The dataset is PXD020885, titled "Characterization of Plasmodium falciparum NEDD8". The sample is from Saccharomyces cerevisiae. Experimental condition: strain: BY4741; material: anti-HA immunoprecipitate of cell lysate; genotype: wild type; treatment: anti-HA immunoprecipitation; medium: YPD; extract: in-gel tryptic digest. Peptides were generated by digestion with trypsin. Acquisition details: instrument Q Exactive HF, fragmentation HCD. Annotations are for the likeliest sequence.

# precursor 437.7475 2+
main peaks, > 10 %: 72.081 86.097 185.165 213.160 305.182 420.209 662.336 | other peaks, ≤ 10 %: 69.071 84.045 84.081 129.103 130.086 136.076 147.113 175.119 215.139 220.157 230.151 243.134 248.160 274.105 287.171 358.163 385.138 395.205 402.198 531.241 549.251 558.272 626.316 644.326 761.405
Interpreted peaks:
y1 147.11
y2 248.16
y3 305.18
y4 420.21
y5 549.25
y6 662.34
y7 761.41
b2 213.16
y1-H2O 129.10
y1-NH3 130.09
y2-H2O 230.15
y3-H2O 287.17
y4-H2O 402.20
y5-H2O 531.24
y6-H2O 644.33
a2 185.17
LE-CO internal 215.14
LE internal 243.13
DGT internal 274.11
LED internal 358.16
Imm-V 72.08
Imm-E-H2O 84.05
Imm-K-NH3 84.08
Imm-L/I 86.10
Rank 1: IVLEDGTK
Match confidence: confident
Also possible: nothing close
Chemical formula: C38H67N9O14; Calculated monoisotopic mass: 873.4807 Da; Bond coverage: 7 of 7; Taxon: Saccharomyces cerevisiae; Precursor neutral mass: 873.480 Da